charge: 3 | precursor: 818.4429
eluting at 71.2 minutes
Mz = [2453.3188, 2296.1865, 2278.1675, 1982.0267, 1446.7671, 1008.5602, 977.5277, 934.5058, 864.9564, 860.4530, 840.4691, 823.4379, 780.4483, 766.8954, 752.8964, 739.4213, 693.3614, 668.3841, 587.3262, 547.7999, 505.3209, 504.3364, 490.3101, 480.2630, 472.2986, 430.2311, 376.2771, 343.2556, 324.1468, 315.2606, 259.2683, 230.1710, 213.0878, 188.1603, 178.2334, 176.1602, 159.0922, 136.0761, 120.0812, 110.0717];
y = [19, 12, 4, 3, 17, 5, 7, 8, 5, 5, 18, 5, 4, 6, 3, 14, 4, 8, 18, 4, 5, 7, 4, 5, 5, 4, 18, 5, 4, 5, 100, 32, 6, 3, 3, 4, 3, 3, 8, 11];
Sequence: [TMT6plex]-LENGK[TMT6plex]LC[Carbamidomethyl]GDVEFEGAK[TMT6plex]
Est. probability: 90%
Modified residues: a TMT 6/10/11-plex tag on the N-terminus, a TMT 6/10/11-plex tag on K5, carbamidomethylation on C7 and a TMT 6/10/11-plex tag on K16
Formula: C99[13C]12H180N23[15N]3O33S
Share of listed intensity explained: 24%
Bonds covered: 7 of 15
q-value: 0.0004
Species: Bacillus subtilis
Measured neutral mass: 2452.307 Da
Order not shown by the fragments: G4-D9, V10-E11, F12-E13, G14-A15
Fragment annotation: [(120.08, "imm. F"), (230.17, "tag ion"), (315.26, "a1"), (343.26, "b1"), (376.28, "y1"), (472.30, "b2"), (504.34, "y3"), (780.45, "y5"), (934.51, "y13²⁺"), (1008.56, "y7")]

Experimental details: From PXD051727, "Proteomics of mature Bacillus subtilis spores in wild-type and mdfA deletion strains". Sample source (organism): Bacillus subtilis PY79. Conditions of this sample: strain: PY79; material: mature spores; extract: high pH reversed-phase peptide fraction; fraction: 3. Cleavage enzyme: trypsin. Analysis was carried out on Orbitrap Fusion.